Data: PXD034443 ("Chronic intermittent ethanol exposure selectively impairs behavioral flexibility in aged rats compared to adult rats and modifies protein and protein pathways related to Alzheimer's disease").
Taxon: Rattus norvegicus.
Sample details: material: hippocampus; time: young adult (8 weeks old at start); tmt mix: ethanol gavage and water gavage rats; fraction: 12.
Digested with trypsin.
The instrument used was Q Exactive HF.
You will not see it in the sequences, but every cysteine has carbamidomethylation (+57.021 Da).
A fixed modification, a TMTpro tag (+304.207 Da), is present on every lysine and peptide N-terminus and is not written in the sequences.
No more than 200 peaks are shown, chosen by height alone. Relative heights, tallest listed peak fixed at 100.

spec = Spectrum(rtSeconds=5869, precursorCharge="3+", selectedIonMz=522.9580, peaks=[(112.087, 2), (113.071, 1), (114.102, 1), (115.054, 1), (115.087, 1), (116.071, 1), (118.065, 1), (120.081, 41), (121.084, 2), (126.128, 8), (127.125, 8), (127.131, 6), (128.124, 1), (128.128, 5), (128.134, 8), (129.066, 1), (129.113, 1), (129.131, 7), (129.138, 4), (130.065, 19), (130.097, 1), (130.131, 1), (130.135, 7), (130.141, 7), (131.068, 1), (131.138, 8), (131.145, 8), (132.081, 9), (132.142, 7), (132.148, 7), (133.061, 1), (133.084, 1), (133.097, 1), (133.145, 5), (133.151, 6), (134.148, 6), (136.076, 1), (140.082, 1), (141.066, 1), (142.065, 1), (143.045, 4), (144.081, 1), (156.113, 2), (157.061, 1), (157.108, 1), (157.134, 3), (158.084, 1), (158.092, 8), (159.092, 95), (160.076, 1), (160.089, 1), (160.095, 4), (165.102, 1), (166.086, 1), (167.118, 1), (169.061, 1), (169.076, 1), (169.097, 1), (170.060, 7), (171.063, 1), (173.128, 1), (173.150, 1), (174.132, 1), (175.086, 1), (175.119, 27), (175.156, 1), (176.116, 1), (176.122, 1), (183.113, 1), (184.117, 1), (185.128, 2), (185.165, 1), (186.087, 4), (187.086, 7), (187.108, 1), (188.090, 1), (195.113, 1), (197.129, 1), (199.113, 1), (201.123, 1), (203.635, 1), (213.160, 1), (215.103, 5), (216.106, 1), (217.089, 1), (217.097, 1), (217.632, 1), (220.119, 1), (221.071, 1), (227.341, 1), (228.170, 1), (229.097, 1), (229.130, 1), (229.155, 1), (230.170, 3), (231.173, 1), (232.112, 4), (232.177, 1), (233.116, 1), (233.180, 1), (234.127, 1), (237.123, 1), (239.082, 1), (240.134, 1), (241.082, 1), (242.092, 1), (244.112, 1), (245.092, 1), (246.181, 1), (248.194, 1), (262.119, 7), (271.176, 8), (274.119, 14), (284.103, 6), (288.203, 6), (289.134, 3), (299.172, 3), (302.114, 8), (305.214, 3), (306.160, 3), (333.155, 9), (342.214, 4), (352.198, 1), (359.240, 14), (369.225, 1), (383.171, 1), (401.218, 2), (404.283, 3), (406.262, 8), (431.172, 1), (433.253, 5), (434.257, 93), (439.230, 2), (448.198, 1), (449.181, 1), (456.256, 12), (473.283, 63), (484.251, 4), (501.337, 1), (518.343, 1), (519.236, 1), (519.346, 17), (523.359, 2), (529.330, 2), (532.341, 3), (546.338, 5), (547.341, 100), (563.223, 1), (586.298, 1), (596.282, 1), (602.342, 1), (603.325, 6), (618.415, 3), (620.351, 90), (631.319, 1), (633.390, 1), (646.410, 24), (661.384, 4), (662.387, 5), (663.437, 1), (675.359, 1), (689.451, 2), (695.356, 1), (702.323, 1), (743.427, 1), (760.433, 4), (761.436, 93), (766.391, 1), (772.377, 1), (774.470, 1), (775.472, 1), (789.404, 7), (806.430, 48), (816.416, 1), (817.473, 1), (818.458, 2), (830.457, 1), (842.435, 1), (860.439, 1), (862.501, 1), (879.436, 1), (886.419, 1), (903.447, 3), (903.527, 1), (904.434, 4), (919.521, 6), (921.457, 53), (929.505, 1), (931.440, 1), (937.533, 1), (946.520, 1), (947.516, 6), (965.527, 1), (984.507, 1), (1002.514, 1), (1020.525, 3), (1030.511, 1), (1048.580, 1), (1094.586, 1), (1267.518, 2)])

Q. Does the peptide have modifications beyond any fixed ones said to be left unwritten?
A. No, none to report.

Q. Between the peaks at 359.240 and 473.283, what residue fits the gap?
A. A gap of 114.043 fits asparagine (N), residue mass 114.043.

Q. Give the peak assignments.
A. y1 +R = 175.12; y2 +L = 288.20; y3 +A = 359.24; y4 +N = 473.28; y5 +F = 620.35; y6 +W = 806.43; y7 +D = 921.46; y8 +V = 1020.53; b1 +E = 434.26; b2 +I = 547.34; b3 +V = 646.41; b4 +D = 761.44; b5 +W = 947.52; b6 +F = 1094.59; y1-H2O = 157.11; y1-NH3 = 158.09; y2-NH3 = 271.18; y3-NH3 = 342.21; y4-NH3 = 456.26; y5-NH3 = 603.33; y6-NH3 = 789.40; y7-H2O = 903.45; y7-NH3 = 904.43; y8-H2O = 1002.51; b2-H2O = 529.33; b4-H2O = 743.43; b5-H2O = 929.51; a1 = 406.26; a2 = 519.35; a3 = 618.42; a5 = 919.52; int(AL-CO) = 157.13; int(AL) = 185.13; int(IV-CO) = 185.17; int(NA) = 186.09; int(VD-CO) = 187.11; int(IV) = 213.16; int(VD) = 215.10; int(FN) = 262.12; int(DW-CO) = 274.12; int(NAL) = 299.17; int(DW) = 302.11; int(FNA) = 333.16; int(WFN) = 448.20; int(DWF) = 449.18; int(WFNA) = 519.24; int(DWFN) = 563.22; imm(R-NH3) = 112.09; imm(F) = 120.08; imm(R) = 129.11; imm(W) = 159.09; tag ion = 305.21; tag reporter = 126.13; tag reporter = 127.13; tag reporter = 127.13; tag reporter = 128.12; tag reporter = 128.13; tag reporter = 128.13; tag reporter = 129.13; tag reporter = 129.14; tag reporter = 130.13; tag reporter = 130.14; tag reporter = 130.14; tag reporter = 131.14; tag reporter = 131.15; tag reporter = 132.14; tag reporter = 132.15; tag reporter = 133.15; tag reporter = 133.15; tag reporter = 134.15; imm(F) 13C = 121.08; imm(W) 13C = 160.10; y1 13C = 176.12; int(VD) 13C = 216.11

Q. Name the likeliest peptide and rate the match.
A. EIVDWFNALR (near certain)

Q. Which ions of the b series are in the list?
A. b1, b2, b3, b4, b5 and b6.